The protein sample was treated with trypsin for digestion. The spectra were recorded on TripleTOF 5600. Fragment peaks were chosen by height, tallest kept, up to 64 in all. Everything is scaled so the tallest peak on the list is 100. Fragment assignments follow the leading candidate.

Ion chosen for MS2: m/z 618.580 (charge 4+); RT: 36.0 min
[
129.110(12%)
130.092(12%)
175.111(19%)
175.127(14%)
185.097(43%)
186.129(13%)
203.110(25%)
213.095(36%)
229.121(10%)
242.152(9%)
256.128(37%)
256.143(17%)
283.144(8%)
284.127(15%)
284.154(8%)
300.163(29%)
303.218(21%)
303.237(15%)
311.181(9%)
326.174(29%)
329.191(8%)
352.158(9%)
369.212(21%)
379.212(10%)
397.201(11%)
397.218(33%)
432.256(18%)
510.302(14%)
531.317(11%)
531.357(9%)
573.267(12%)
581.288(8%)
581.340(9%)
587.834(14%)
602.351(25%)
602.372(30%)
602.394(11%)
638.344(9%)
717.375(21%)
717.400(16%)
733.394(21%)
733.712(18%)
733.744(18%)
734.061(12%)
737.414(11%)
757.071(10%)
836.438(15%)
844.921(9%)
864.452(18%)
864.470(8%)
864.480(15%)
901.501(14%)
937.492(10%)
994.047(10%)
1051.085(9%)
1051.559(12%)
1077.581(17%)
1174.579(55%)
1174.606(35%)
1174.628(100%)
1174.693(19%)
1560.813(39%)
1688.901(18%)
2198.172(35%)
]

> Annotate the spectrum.
| m/z | ion |
|---|---|
| 175.111 | a2 |
| 175.127 | y1 |
| 185.097 | b2-H2O |
| 186.129 | int. GK |
| 203.110 | b2 |
| 229.121 | int. DL |
| 242.152 | int. LQ |
| 256.128 | b3-H2O |
| 284.127 | int. APD |
| 300.163 | int. DLA |
| 303.218 | y2 |
| 326.174 | int. PDL |
| 329.191 | int. LQS |
| 397.218 | int. APDL |
| 432.256 | y3 |
| 510.302 | int. PDLAL |
| 531.317 | y4 |
| 573.267 | int. PGGVFD |
| 581.288 | b6-H2O |
| 587.834 | y11^2 |
| 602.372 | y5 |
| 717.375 | b15-H2O^2 |
| 717.400 | y6 |
| 733.394 | y21^3 |
| 737.414 | y14^2 |
| 757.071 | y22^3 |
| 836.438 | y16-NH3^2 |
| 844.921 | y16^2 |
| 864.452 | y7 |
| 901.501 | y17^2 |
| 1051.085 | y20^2 |
| 1077.581 | y10 |
| 1174.628 | y11 |
| 1560.813 | y15 |
| 1688.901 | y16 |
| 2198.172 | y21 |

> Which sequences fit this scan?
{"TTAPDLALQSNGKPGGVFDAVEKR": "very high"}